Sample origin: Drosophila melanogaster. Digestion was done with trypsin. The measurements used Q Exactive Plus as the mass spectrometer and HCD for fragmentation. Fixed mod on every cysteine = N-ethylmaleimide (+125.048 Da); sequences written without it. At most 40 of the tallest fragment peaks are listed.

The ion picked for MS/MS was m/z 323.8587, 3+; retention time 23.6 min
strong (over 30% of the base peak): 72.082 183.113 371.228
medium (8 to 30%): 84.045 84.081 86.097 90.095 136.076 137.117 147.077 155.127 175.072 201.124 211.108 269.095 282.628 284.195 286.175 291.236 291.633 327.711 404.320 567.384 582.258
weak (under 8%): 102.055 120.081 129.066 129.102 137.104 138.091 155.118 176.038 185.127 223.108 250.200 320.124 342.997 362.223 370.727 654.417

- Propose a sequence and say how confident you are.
  1. EVSSYIK[Label:13C(6)15N(2)]K[Label:13C(6)15N(2)] | 0.99

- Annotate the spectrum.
  72.082 imm(V), 84.045 imm(E-H2O), 86.097 imm(L/I), 102.055 a1+, 136.076 imm(Y), 137.117 y1-H2O+, 147.077 internal SS-CO, 155.127 y1+, 175.072 internal SS, 201.124 a2+, 211.108 b2-H2O+, 250.200 internal IK[Label:13C(6)15N(2)], 284.195 y4++, 291.236 y2+, 327.711 y5++, 362.223 y6-H2O++, 371.228 y6++, 404.320 y3+, 567.384 y4+, 654.417 y5+

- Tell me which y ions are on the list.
  y1, y2, y3, y4, y5 and y6.

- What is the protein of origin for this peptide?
  Elongation factor 1-alpha 1 (eEF1alpha1, P08736), residues 173 to 180; number of other genes with the same peptide: 1.

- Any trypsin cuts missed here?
  No missed cleavages.